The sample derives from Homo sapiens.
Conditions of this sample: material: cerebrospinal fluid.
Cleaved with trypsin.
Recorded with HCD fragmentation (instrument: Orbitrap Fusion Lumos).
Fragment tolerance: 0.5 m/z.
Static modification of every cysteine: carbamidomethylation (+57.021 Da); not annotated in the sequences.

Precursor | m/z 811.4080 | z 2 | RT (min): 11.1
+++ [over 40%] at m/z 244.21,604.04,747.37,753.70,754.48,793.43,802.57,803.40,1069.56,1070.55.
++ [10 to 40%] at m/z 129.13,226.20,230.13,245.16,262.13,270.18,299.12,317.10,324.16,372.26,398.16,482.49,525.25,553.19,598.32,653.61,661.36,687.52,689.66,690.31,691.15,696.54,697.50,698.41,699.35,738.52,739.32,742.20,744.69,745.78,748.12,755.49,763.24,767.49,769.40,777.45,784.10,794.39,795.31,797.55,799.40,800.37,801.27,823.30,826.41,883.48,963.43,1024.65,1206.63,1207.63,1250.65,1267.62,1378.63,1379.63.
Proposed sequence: DNSVHWERPQ(+0.98)KPK, 95%
Elemental formula: C71H108N22O22
Theoretical neutral mass: 1620.8009 Da
Mass error: +0.4 ppm
Share of listed intensity explained: 55%
Protein: Alpha-2-macroglobulin (A2M, P01023)
Assigned peaks: 129.13 = y1-H2O, 226.20 = y2-H2O, 230.13 = b2, 244.21 = y2, 299.12 = b3-H2O, 317.10 = b3, 372.26 = y3, 398.16 = b4-H2O, 525.25 = a5, 553.19 = b5, 598.32 = y5, 604.04 = y9++, 653.61 = y10++, 690.31 = b11++, 738.52 = b12++, 753.70 = y12++, 754.48 = y6, 755.49 = y6 isotope, 802.57 = precursor-H2O++, 883.48 = y7, 1069.56 = y8, 1206.63 = y9, 1207.63 = y9 isotope, 1250.65 = b10, 1378.63 = b11, 1379.63 = b11 isotope